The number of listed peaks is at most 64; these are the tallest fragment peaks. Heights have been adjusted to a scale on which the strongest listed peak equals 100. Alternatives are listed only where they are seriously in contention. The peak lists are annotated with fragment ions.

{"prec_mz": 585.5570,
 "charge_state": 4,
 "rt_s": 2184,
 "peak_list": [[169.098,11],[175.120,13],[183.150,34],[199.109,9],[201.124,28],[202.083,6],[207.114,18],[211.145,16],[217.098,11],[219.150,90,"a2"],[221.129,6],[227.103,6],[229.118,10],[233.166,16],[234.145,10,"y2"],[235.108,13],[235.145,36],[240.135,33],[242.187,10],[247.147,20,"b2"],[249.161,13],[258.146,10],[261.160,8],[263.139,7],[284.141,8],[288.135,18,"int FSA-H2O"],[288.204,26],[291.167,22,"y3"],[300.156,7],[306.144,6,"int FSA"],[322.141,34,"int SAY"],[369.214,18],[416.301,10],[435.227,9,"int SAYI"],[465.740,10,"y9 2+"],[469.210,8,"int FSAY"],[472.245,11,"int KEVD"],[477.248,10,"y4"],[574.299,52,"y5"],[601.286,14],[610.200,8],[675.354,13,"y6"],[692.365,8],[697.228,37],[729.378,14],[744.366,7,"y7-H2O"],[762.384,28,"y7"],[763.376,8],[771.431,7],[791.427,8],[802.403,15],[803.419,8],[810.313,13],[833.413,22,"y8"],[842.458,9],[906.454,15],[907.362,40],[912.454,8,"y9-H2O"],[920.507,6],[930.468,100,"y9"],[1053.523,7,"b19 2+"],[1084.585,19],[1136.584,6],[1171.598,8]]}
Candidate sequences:
1. VFSAYIKEVDEKPASTPWGSK, 90%
Mods: none
Calculated monoisotopic mass: 2338.1845 Da
Precursor error: +6.1 ppm
Intensity explained: 44%
Cleavages seen: 9 of 20
From protein: Actin-related protein 2/3 complex subunit 1A (ARPC1A, Q92747)
Protein positions: 168-188
Species: Homo sapiens
Residues the ladder does not order: V1-F2, S3-K12, S20-K21

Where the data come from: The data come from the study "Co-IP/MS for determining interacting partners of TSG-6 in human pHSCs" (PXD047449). The sample material stems from Homo sapiens. Sample details: material: primary hepatic stellate cells; treatment: vehicle (PBS); time: 1 h; extract: anti-His tag co-immunoprecipitation. Enzyme used for proteolysis: trypsin. The fragmentation method was HCD, and the measurements were made on Orbitrap Fusion.